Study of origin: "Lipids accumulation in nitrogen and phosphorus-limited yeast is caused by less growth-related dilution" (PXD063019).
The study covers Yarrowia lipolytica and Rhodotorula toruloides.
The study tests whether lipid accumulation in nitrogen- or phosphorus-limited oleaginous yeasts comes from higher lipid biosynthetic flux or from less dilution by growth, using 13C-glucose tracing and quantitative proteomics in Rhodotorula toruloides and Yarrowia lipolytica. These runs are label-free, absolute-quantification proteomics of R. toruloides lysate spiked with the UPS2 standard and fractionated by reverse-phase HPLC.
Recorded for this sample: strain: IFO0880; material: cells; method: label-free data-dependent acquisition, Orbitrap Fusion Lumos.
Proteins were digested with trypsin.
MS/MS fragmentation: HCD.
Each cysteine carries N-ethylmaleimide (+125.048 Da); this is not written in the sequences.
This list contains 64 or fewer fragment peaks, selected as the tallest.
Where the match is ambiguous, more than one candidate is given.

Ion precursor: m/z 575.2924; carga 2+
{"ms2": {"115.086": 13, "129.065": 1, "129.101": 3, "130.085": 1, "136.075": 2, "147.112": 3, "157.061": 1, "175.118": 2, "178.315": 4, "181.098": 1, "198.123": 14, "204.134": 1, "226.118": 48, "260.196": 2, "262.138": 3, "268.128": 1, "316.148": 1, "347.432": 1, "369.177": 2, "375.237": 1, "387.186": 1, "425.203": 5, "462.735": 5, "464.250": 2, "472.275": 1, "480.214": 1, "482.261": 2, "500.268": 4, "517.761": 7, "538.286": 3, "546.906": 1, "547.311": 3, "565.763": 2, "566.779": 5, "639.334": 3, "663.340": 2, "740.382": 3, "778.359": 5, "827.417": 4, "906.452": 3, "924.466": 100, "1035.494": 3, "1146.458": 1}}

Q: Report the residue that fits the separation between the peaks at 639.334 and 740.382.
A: The residue mass of threonine (T) is 101.048, which matches the gap of 101.048.

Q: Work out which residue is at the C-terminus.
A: Lysine (K)

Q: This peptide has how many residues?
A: Number of residues: 10.

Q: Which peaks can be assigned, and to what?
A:
147.112 y1
262.138 y2
425.203 y3
538.286 y4
639.334 y5
740.382 y6
827.417 y7
924.466 y8
462.735 y8^2+
226.118 b2
129.101 y1-H2O
130.085 y1-NH3
906.452 y8-H2O
1035.494 y9-NH3
517.761 y9-H2O^2+
198.123 a2
566.779 parent-NH3^2+
387.186 internal-PSTT
500.268 internal-PSTTL
136.075 immonium Y

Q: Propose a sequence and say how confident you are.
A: PQPSTTLYDK
Assignment confidence: very strong

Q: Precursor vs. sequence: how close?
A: By calculation the m/z is 575.2930, which means an error of -1.0 ppm.

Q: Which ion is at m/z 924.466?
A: The peak at m/z 924.466 is assigned to y8, which represents the last 8 residues (PSTTLYDK), charge 1+.

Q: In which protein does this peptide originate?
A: Armadillo-type fold (AAT19DRAFT_16480, A0A2T0A3L8, Rhodotorula toruloides), residues 1576 to 1585; the same sequence is also encoded elsewhere (other genes: 1).